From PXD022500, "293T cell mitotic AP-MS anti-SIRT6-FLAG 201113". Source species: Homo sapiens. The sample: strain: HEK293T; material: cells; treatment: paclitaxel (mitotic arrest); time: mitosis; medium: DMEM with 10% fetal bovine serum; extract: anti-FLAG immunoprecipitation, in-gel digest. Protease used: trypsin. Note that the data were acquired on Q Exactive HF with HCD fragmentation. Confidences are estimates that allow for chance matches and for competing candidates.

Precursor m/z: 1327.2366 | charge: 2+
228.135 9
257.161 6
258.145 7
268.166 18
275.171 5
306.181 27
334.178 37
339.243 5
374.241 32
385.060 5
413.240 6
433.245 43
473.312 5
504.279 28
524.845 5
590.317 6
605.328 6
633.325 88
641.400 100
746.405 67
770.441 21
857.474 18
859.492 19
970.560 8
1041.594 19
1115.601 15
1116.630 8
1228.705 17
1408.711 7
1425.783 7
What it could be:
- (+57.02)-IYVAELIQQLQQQALSEPAVVQK: 75%
Identified fragments:
228.135: internal VQ
257.161: y2-H2O
258.145: y2-NH3
268.166: internal PAV
275.171: y2
306.181: a2
334.178: b2
374.241: y3
413.240: internal VAEL
433.245: b3
473.312: y4
504.279: b4
605.328: a5
633.325: b5
641.400: y6
746.405: b6
770.441: y7
857.474: y8
859.492: b7
970.560: y9
1041.594: y10
1115.601: b9
1228.705: b10
1425.783: y13